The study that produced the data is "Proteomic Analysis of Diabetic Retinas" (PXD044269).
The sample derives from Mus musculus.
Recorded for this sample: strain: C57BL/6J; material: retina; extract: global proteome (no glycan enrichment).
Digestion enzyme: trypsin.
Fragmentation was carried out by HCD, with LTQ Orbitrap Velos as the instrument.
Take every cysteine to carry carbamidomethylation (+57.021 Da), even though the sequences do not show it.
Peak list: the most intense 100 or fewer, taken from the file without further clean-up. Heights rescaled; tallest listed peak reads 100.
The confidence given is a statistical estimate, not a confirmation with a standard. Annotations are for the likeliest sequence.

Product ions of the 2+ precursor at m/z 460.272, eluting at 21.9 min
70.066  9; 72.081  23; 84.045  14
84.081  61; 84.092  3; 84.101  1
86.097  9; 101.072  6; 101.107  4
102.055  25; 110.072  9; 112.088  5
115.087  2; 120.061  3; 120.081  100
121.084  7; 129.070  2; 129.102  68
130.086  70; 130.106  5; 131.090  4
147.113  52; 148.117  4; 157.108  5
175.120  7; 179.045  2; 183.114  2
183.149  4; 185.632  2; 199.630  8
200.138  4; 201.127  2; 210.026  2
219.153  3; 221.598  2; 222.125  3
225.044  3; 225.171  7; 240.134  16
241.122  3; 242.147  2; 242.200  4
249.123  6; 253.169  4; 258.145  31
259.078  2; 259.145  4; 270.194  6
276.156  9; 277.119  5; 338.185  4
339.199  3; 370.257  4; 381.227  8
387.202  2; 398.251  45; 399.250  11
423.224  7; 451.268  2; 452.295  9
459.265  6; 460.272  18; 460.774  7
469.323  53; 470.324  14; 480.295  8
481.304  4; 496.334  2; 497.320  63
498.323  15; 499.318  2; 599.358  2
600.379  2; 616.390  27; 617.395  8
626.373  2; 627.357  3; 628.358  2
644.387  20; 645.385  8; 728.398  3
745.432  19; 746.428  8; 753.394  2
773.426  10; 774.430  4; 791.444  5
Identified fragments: 84.045 Imm-E-H2O, 84.081 Imm-K-NH3, 86.097 Imm-L/I, 101.107 Imm-K, 102.055 Imm-E, 112.088 Imm-R-NH3, 120.081 Imm-F, 121.084 Imm-F iso1, 129.102 y1-H2O, 130.086 y1-NH3, 130.106 y1-H2O iso1, 131.090 y1-NH3 iso1, 147.113 y1, 148.117 y1 iso1, 242.200 a2, 249.123 internal FE-CO, 253.169 b2-NH3, 258.145 y2-H2O, 270.194 b2, 276.156 y2, 277.119 internal FE, 423.224 y3, 451.268 p-H2O²⁺, 460.272 p²⁺, 460.774 p²⁺ iso1, 469.323 a4, 470.324 a4 iso1, 480.295 b4-NH3, 497.320 b4, 498.323 b4 iso1, 616.390 a5, 617.395 a5 iso1, 626.373 b5-H2O, 627.357 b5-NH3, 628.358 b5-NH3 iso1, 644.387 b5, 645.385 b5 iso1, 745.432 y6-H2O, 773.426 b6, 774.430 b6 iso1
Assignment: RLINFEK (confidence 0.90)
Backbone bonds with an ion: 4 of 6
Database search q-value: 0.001
Source protein: Ral guanine nucleotide dissociation stimulator (Ralgds, Q03385)
Organism: Mus musculus
Precursor neutral mass: 918.529 Da